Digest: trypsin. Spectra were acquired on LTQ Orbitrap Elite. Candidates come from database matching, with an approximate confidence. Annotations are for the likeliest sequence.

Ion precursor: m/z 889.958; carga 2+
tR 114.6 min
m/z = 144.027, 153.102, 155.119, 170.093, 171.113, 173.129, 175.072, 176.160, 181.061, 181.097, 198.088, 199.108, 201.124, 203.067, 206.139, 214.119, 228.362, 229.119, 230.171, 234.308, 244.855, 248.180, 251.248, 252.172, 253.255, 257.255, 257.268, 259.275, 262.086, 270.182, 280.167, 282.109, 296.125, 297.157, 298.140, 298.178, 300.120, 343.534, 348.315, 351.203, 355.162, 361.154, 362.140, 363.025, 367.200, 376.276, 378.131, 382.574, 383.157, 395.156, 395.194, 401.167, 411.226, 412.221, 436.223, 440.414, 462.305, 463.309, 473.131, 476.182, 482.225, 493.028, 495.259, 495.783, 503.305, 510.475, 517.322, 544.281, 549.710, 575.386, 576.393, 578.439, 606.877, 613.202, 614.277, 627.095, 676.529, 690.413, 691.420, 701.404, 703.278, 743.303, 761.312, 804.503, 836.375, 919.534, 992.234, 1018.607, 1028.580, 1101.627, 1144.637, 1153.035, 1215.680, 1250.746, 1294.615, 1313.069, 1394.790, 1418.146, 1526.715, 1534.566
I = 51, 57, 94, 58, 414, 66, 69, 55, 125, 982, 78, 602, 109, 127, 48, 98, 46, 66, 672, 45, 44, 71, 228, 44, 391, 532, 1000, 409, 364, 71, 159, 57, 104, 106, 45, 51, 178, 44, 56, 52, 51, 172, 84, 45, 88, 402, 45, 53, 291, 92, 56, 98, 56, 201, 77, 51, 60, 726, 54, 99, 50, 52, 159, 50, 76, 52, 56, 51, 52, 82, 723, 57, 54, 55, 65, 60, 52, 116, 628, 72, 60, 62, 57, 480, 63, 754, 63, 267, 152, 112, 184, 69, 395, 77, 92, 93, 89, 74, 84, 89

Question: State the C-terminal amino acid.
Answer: Lysine, written K.

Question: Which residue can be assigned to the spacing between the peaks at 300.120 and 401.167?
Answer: A residue mass of 101.048, that of threonine (T), matches the observed gap of 101.047.

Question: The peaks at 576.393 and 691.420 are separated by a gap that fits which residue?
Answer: Observed 115.027, residue mass 115.027, matched to aspartate (D).

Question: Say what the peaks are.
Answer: {"a2": 175.072, "b2": 203.067, "tag ion": 230.171, "int(PTV-H2O)": 280.167, "b3-H2O": 282.109, "int(PTV)": 298.178, "b3": 300.120, "int(VNM[+15.9949])": 361.154, "int(M[+15.9949]VD)": 362.140, "y1": 376.276, "b4-H2O": 383.157, "b4": 401.167, "int(PTVN)": 412.221, "y2": 463.309, "int(NM[+15.9949]VD)": 476.182, "b5-H2O": 482.225, "y3": 576.393, "b6": 614.277, "y4": 691.420, "b7-H2O": 743.303, "b7": 761.312, "y5": 804.503, "y6": 919.534, "y7": 1018.607, "y9-CH4SO": 1215.680}

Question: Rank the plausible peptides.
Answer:
  SDPTVNM[+15.9949]VDIDLSK[+229.1629] (prob. 99%)

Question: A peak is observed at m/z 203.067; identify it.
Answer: The ion at m/z 203.067 is b2, corresponding to the first 2 residues (SD), charge 1+.